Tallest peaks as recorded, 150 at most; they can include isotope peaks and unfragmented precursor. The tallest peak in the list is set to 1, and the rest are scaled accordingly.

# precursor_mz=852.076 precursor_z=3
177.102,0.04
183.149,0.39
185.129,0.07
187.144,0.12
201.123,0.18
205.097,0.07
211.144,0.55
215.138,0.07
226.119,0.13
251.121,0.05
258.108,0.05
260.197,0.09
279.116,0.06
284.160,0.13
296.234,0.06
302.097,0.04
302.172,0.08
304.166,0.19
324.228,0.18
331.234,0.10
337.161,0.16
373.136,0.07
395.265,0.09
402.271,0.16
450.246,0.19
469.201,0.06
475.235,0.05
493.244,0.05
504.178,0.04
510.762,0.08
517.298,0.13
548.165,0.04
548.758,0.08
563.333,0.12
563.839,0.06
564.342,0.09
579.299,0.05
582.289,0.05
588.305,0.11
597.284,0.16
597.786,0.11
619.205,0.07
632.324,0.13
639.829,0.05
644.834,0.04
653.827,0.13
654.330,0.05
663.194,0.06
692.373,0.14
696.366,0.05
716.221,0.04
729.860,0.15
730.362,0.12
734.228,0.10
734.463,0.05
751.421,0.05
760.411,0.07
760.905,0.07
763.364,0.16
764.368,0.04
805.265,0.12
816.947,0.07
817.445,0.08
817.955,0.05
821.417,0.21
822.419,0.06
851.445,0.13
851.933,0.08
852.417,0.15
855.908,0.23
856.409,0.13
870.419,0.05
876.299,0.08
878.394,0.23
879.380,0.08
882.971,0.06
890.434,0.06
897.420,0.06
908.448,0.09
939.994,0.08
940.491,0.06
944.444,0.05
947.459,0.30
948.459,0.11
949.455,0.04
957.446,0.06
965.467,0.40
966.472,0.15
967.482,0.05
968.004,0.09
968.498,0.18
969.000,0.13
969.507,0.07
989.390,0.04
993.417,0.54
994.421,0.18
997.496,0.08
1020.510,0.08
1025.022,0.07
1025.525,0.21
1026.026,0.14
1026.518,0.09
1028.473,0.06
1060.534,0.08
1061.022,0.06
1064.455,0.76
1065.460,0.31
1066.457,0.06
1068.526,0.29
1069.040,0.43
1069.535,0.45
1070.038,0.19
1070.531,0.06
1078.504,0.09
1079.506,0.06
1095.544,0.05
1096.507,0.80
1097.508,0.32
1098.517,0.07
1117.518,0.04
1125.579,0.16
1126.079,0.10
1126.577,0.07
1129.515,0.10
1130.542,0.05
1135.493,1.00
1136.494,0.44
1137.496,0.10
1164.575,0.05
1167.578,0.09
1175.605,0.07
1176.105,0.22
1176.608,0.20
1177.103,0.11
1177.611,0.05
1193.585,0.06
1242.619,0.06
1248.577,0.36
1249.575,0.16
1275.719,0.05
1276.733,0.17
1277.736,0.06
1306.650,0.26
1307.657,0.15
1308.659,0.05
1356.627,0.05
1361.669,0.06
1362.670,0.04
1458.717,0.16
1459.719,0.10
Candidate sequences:
1. AQHILEESGMPLIAADDMDDAAIK (prob. 99%)
PTMs: none
Calculated monoisotopic mass: 2553.2091 Da
Share of listed intensity explained: 56%
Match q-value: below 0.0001
Neutral mass: 2553.206 Da
Order not shown by the fragments: A1-H3, I23-K24
Ion assignments:
internal PL-CO: 183.149
internal IA: 185.129
internal PL: 211.144
internal AAD: 258.108
y2: 260.197
internal ADD: 302.097
internal PLI: 324.228
y3: 331.234
b3: 337.161
internal AADD: 373.136
internal PLIA: 395.265
y4: 402.271
b4: 450.246
y5: 517.298
b10^2: 548.758
b5: 563.333
b11^2: 597.284
b11^2+i: 597.786
y6: 632.324
b12^2: 653.827
b12^2+i: 654.330
b6: 692.373
y14^2: 729.860
y14^2+i: 730.362
y7: 763.364
y7+i: 764.368
b7: 821.417
b7+i: 822.419
y8: 878.394
b8-H2O: 890.434
b8: 908.448
b9-H2O: 947.459
b9-H2O+i: 948.459
b9-H2O+2i: 949.455
b9: 965.467
b9+i: 966.472
b9+2i: 967.482
y9: 993.417
y9+i: 994.421
y10: 1064.455
y10+i: 1065.460
y10+2i: 1066.457
b10-H2O: 1078.504
b10-H2O+i: 1079.506
b10: 1096.507
b10+i: 1097.508
b10+2i: 1098.517
y11: 1135.493
y11+i: 1136.494
y11+2i: 1137.496
y12: 1248.577
y12+i: 1249.575
b12: 1306.650
b12+i: 1307.657
b12+2i: 1308.659
y13: 1361.669
y13+i: 1362.670
y14: 1458.717
y14+i: 1459.719

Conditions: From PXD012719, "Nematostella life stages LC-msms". The sample under study is from Nematostella vectensis. Proteins were subjected to digestion with trypsin. Data were collected with HCD fragmentation on Q Exactive.